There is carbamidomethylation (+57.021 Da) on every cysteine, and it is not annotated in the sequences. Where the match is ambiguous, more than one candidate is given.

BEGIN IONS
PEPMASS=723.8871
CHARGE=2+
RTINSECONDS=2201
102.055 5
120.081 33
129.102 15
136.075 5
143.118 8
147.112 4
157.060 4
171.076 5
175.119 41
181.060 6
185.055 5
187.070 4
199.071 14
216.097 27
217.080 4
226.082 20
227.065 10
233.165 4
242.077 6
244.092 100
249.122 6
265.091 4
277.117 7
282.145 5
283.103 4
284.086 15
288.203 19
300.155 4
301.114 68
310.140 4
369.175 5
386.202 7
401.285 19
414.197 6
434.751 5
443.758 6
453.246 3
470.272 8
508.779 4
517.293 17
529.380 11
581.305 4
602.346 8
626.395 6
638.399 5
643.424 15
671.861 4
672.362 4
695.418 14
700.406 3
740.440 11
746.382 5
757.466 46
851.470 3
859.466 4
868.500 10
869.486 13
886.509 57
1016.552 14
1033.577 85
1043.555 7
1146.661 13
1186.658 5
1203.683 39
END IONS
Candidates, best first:
* NEGLFENNKLLR: near certain
PTMs: none; Elemental formula: C63H103N19O20; Backbone bonds with an ion: 10 of 11; Residues whose order the peaks leave open: N1-E2
Fragment ions: 102.06 E immonium; 120.08 F immonium; 175.12 y1; 187.07 int(EG); 216.10 a2; 226.08 b2-H2O; 227.07 b2-NH3; 244.09 b2; 249.12 int(FE-CO); 277.12 int(FE); 282.15 int(EGL-H2O); 283.10 b3-H2O; 284.09 b3-NH3; 288.20 y2; 300.16 int(EGL); 301.11 b3; 386.20 a4; 401.29 y3; 414.20 b4; 434.75 y7-H2O^2+; 443.76 y7^2+; 470.27 int(NNKL); 508.78 y8-NH3^2+; 517.29 y8^2+; 529.38 y4; 602.35 y10^2+; 626.40 y5-NH3; 643.42 y5; 740.44 y6-NH3; 757.47 y6; 868.50 y7-H2O; 869.49 y7-NH3; 886.51 y7; 1016.55 y8-NH3; 1033.58 y8; 1146.66 y9; 1186.66 y10-NH3; 1203.68 y10

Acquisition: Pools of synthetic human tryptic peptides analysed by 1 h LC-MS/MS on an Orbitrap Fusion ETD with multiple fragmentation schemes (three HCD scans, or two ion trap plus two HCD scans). Conditions of this sample: run type: standard. Fragmentation type: HCD. No biological sample was used; the peptides were synthesised.